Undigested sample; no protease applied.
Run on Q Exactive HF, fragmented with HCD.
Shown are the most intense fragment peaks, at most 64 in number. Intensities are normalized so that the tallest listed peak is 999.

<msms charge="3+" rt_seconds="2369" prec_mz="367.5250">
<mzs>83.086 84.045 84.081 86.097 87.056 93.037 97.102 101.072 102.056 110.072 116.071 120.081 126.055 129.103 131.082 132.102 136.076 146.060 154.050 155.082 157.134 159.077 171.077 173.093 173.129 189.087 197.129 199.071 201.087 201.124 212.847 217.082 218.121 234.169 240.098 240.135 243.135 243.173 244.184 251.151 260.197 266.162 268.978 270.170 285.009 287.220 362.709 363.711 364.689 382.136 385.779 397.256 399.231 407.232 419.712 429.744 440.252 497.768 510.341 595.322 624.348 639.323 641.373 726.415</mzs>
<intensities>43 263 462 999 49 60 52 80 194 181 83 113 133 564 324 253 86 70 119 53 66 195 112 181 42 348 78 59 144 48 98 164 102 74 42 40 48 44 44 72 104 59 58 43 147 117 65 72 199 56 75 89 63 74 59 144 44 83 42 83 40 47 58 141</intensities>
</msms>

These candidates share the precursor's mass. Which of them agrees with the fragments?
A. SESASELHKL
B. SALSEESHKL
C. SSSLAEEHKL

A, that is, SESASELHKL. For the b and y ions, the match counts are 8 for A, 4 for B and 3 for C.

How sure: firm
Ion assignments:
mz,ion
84.05,imm E-H2O
84.08,imm K-NH3
86.10,imm L/I
102.06,imm E
110.07,imm H
132.10,y1
189.09,a2
199.07,b2-H2O
217.08,b2
243.17,y2-NH3
260.20,y2
363.71,y6++
397.26,y3
399.23,y7++
510.34,y4
726.42,y6